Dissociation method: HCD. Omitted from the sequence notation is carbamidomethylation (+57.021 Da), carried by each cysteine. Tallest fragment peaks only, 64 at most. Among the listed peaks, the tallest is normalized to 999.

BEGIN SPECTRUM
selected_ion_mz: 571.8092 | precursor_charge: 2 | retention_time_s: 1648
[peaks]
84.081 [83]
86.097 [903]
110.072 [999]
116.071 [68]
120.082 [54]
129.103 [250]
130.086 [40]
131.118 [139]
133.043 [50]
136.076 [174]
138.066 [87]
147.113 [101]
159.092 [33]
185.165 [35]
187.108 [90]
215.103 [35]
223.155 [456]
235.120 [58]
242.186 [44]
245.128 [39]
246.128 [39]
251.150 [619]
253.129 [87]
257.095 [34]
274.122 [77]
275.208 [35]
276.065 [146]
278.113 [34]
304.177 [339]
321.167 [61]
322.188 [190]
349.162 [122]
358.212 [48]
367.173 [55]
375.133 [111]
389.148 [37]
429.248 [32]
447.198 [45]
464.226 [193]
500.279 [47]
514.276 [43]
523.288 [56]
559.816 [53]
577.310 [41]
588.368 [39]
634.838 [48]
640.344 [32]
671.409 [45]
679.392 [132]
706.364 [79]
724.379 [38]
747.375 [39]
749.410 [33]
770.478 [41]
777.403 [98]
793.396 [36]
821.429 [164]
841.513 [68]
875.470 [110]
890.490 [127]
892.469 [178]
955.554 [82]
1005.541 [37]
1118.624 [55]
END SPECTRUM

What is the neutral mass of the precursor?
Using (m/z − 1.00728) × 2, the mass is 1141.604 Da.

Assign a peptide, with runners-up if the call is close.
HLAPFLPNHP [very high, 99%]

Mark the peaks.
{"116.071": "y1", "253.129": "y2", "367.173": "y3", "464.226": "y4", "577.310": "y5", "724.379": "y6", "821.429": "y7", "892.469": "y8", "251.150": "b2", "322.188": "b3", "679.392": "b6", "890.490": "b8", "514.276": "b9++", "235.120": "y2-H2O", "349.162": "y3-H2O", "447.198": "y4-NH3", "304.177": "b3-H2O", "223.155": "a2", "245.128": "internal PF", "358.212": "internal PFL", "429.248": "internal LAPF", "706.364": "internal PFLPNH", "86.097": "immonium L/I", "110.072": "immonium H", "120.082": "immonium F"}

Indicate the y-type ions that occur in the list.
y1, y2, y3, y4, y5, y6, y7 and y8.

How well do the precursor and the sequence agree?
m/z (calc) = 571.8089; error = +0.5 ppm.